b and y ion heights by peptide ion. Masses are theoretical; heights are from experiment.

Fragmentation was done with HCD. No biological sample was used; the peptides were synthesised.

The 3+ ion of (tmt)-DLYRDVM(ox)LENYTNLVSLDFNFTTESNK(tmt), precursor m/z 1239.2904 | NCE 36
[376.276, 1.000] "y1"; [936.954, 1.000] "b13++"; [577.351, 0.866] "y3"; [908.489, 0.866] "y6"; [807.441, 0.792] "y5"; [1055.557, 0.756] "y7"; [1169.600, 0.610] "y8"; [993.496, 0.537] "b14++"
[1316.668, 0.463] "y9"; [706.393, 0.451] "y4"; [345.197, 0.402] "b1"; [892.473, 0.402] "b5"; [1431.695, 0.402] "y10"; [1631.811, 0.366] "y12"; [829.408, 0.329] "b11++"; [490.319, 0.293] "y2"
[690.855, 0.219] "b9++"; [879.932, 0.219] "b12++"; [747.877, 0.207] "b10++"; [979.507, 0.195] "y15++"; [1043.030, 0.195] "b15++"; [1086.546, 0.195] "b16++"; [1168.584, 0.195] "y18++"; [1200.601, 0.183] "b18++"
[446.740, 0.134] "b5++"; [991.541, 0.134] "b6"

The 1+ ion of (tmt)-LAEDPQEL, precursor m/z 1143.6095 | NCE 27
[658.361, 1.000] "b4"; [543.334, 0.110] "b3"; [1012.515, 0.100] "b7"; [343.254, 0.060] "b1"; [414.291, 0.060] "b2"; [486.256, 0.040] "y4"; [883.472, 0.040] "b6"; [755.414, 0.020] "b5"
[601.283, 0.010] "y5"

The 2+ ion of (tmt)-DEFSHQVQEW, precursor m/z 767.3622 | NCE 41
[708.340, 1.000] "b4"; [621.308, 0.420] "b3"; [474.240, 0.320] "b2"; [845.399, 0.260] "b5"; [487.232, 0.240] "b6++"; [423.203, 0.140] "b5++"; [345.197, 0.130] "b1"; [205.097, 0.060] "y1"
[973.458, 0.060] "b6"; [536.767, 0.020] "b7++"